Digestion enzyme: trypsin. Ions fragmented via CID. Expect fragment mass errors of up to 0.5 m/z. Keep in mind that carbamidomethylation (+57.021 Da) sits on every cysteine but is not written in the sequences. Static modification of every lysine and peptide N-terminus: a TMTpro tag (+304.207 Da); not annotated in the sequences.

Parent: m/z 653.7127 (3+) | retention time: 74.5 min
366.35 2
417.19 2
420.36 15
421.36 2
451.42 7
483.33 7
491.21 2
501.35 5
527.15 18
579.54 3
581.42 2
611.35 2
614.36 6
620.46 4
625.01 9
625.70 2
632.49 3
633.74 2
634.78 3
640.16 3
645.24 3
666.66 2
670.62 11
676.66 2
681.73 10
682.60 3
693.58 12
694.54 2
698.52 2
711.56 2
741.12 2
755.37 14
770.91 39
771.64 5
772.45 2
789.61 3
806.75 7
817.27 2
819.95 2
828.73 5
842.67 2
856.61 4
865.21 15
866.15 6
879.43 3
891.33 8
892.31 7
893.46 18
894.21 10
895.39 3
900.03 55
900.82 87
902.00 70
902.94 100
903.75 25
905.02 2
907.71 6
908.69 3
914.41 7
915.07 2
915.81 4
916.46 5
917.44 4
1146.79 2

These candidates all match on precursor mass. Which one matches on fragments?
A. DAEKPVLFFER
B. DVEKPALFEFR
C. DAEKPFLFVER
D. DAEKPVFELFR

A.

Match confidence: 0.99
Peak identities: {"y3 +FER": 451.42, "y5 +LF": 711.56, "y7 +PV": 907.71, "y8 2+ +K": 670.62, "y10 2+ +AE": 770.91, "b1 +D": 420.36, "b3 +AE": 620.46, "b4 2+ +K": 527.15, "b6 2+ +PV": 625.01, "b7 2+ +L": 681.73, "b8 2+ +F": 755.37, "b9 2+ +F": 828.73, "b10 2+ +E": 893.46, "y5-H2O": 693.58, "b1 isotope": 421.36, "y5-H2O isotope": 694.54, "y7 isotope": 908.69}